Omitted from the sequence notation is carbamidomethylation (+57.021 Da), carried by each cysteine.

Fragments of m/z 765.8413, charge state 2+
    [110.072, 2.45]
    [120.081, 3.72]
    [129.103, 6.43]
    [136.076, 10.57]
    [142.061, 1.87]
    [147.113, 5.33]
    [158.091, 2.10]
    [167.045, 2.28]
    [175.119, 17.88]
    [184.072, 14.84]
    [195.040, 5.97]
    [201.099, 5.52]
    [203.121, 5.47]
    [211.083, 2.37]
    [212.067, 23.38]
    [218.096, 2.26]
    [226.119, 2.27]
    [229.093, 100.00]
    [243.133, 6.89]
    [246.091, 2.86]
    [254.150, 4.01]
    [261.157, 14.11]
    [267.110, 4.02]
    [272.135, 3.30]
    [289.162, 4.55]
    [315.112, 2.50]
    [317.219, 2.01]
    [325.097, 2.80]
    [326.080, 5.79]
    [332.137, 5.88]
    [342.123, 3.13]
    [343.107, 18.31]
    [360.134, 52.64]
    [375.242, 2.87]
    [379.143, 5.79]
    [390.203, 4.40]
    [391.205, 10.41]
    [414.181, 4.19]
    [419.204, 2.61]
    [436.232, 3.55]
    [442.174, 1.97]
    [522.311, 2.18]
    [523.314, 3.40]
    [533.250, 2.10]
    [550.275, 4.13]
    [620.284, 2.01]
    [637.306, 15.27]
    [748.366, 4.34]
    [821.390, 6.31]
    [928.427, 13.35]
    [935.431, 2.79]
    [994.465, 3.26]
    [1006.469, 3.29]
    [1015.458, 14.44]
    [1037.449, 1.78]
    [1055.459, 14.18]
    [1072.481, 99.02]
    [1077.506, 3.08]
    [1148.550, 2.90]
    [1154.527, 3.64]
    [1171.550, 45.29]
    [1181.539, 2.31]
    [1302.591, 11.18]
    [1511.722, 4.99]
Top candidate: NNMVGSYQSNFNR
Assignment confidence: 0.99
Modified residues: none; Chemical formula: C63H95N21O22S; Calculated mass: 1529.6681 Da; Error: -0.1 ppm; Share of listed intensity explained: 76%; Cleavages seen: 10 of 12; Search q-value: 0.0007; Species: Spodoptera frugiperda; Order not fixed by the main ion series: Y7-Q8
Fragment matches: y1 175.12 | y2 289.16 | y3 436.23 | y4 550.28 | y5 637.31 | y7 928.43 | y8 1015.46 | y9 1072.48 | y10 1171.55 | y11 1302.59 | b2 229.09 | b3 360.13 | y1-NH3 158.09 | y2-NH3 272.14 | y3-NH3 419.20 | y4-NH3 533.25 | y5-NH3 620.28 | y9-NH3 1055.46 | y10-NH3 1154.53 | b2-H2O 211.08 | b2-NH3 212.07 | b3-H2O 342.12 | b3-NH3 343.11 | b4-NH3 442.17 | a2 201.10 | a3 332.14 | internal NM-CO 218.10 | internal NM 246.09 | immonium F 120.08 | immonium Y 136.08

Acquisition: The study covers Spodoptera frugiperda and Trichoplusia ni. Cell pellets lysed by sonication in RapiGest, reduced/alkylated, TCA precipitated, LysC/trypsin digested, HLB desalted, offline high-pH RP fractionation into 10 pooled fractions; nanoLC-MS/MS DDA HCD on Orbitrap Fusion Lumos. Sample details: strain: Sf21; material: cells; extract: tryptic peptides, high pH reversed-phase prefractionated; method: MaxQuant Andromeda peak list, HCD FTMS. Proteins were subjected to digestion with trypsin. Fragment peaks have been charge-reduced to 1+ wherever their charge could be determined.